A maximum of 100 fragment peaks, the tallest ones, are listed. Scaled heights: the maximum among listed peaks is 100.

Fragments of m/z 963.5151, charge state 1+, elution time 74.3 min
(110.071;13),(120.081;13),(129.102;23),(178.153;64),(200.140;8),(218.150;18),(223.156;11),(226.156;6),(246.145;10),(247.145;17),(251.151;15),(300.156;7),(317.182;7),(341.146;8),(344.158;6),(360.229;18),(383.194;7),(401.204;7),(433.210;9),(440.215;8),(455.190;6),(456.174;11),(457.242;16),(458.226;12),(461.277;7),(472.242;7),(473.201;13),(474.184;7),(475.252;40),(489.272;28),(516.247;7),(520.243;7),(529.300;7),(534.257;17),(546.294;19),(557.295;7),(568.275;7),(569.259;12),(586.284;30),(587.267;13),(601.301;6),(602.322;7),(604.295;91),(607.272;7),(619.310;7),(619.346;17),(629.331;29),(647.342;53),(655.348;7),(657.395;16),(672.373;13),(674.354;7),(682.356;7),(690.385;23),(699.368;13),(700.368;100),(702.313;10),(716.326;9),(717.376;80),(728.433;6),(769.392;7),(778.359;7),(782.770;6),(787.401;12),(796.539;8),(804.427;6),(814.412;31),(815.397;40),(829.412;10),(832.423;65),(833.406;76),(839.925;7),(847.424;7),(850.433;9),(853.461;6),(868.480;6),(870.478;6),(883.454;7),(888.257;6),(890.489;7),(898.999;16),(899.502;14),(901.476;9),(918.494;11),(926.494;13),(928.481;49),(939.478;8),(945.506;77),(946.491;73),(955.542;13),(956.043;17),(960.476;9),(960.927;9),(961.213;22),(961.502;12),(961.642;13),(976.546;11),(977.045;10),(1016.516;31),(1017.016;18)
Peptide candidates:
#1 FVIEGTANL | confident
Mods: none; Theoretical neutral mass: 962.5073 Da; Precursor mass error: +0.5 ppm; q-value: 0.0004; Protein's organism: Homo sapiens; Residues whose order the peaks leave open: F1-V2
Fragment ions: 700.37 -> b(7)-18, 604.30 -> y(6), 717.38 -> y(7), 945.51 -> parent-18, 946.49 -> parent-17, 832.42 -> b(8), 647.34 -> b(6), 815.40 -> b(8)-17, 475.25 -> y(5), 814.41 -> b(8)-18, 586.28 -> y(6)-18, 629.33 -> b(6)-18, 489.27 -> b(4), 546.29 -> b(5), 360.23 -> b(3), 247.15 -> b(2), 619.35 -> a(6), 457.24 -> y(5)-18, 120.08 -> F immonium, 699.37 -> y(7)-18, 587.27 -> y(6)-17, 458.23 -> y(5)-17, 246.15 -> y(2), 317.18 -> y(3), 461.28 -> a(4), 300.16 -> internal-IEG, 401.20 -> y(4)-17, 804.43 -> a(8), 344.16 -> internal-GTAN

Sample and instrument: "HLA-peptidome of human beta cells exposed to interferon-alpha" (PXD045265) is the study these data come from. Sample: Homo sapiens. Conditions of this sample: strain: ECN90 beta-cell line; material: pancreatic beta cells; treatment: interferon-alpha; fraction: even HPLC fractions pool. Prep note: protease digestion skipped. The mass spectrometer was Q Exactive HF.